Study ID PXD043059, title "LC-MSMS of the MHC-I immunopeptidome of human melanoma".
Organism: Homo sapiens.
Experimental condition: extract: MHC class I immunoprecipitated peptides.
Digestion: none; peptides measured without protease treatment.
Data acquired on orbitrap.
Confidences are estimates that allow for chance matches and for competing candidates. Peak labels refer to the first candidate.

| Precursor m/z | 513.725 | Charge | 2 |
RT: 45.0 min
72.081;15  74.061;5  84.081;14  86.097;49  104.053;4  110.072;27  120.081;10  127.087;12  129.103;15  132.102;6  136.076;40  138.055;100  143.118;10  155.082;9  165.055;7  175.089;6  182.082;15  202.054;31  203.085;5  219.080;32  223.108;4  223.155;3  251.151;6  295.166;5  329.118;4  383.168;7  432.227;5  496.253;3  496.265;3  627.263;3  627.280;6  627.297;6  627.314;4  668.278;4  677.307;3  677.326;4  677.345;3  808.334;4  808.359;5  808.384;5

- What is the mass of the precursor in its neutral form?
  With 1.00728 as the proton mass, (m/z − 1.00728) × 2 = 1025.435 Da.

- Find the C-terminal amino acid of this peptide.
  The residue is tyrosine (Y).

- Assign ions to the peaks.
  74.06,imm T
86.10,imm L/I
104.05,imm M
110.07,imm H
136.08,imm Y
155.08,b2-CH4SO+
182.08,y1+
219.08,b2+
295.17,y2+
383.17,internal-GSTH
432.23,y3+
668.28,b7-CH4SO+
677.33,y6+

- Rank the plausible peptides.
  AM(ox)MGSTHIY
Confidence: almost certain, 98%

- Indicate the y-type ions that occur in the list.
  y1, y2, y3 and y6.